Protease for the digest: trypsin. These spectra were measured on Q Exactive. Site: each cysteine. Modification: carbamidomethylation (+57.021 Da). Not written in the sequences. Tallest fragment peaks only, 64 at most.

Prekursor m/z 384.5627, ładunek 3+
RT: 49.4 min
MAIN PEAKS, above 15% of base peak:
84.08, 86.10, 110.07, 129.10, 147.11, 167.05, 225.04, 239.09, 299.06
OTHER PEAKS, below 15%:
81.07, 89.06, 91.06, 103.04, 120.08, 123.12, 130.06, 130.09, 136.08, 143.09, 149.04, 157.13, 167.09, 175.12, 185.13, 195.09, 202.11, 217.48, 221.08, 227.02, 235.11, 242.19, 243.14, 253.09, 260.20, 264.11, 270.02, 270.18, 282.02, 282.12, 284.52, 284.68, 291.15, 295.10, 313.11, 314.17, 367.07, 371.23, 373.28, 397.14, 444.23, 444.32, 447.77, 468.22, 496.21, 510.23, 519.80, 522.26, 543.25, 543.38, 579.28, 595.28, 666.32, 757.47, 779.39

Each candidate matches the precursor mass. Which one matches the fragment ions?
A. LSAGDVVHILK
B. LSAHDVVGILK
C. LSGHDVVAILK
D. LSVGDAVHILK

Answer: C, LSGHDVVAILK.

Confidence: confident
Peak identities: 147.11 = y1, 260.20 = y2, 373.28 = y3, 444.32 = y4, 543.38 = y5, 757.47 = y7, 447.77 = y8++, 519.80 = y10++, 510.23 = b5, 779.39 = b8, 129.10 = y1-H2O, 130.09 = y1-NH3, 242.19 = y2-H2O, 264.11 = internal-SGH-H2O, 270.18 = internal-VVA, 282.12 = internal-SGH, 314.17 = internal-DVV, 397.14 = internal-SGHD, 84.08 = immonium K-NH3, 86.10 = immonium L/I, 110.07 = immonium H